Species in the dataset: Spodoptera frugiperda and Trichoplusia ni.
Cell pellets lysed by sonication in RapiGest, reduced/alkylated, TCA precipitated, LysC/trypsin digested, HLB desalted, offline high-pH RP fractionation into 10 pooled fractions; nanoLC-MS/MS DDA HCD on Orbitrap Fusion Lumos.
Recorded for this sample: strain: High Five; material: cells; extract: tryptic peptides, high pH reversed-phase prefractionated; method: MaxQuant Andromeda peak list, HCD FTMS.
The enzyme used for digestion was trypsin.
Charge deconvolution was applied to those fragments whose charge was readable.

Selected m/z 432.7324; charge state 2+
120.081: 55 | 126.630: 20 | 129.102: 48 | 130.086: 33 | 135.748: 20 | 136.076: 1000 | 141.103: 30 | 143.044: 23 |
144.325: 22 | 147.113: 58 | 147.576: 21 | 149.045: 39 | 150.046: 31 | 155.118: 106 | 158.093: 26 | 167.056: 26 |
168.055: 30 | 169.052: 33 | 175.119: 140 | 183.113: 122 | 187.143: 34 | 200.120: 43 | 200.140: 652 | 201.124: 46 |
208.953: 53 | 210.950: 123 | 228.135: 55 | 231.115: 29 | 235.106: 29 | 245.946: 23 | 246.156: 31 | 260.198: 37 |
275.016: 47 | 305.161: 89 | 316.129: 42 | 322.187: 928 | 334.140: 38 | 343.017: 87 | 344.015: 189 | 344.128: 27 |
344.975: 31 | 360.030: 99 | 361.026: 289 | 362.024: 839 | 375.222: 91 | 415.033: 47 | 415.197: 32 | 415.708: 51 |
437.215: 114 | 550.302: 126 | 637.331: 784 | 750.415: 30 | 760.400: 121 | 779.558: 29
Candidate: NLSLDFR
Certainty: high
Modifications: none | Elemental formula: C38H61N11O12 | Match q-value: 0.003 | Neutral mass: 863.450 Da
Annotated peaks: 120.08 immonium F; 158.09 y1-NH3+; 175.12 y1+; 183.11 internal LS-H2O; 200.14 a2+; 201.12 internal LS; 228.14 b2+; 305.16 y2-NH3+; 322.19 y2+; 437.22 y3+; 550.30 y4+; 637.33 y5+; 750.42 y6+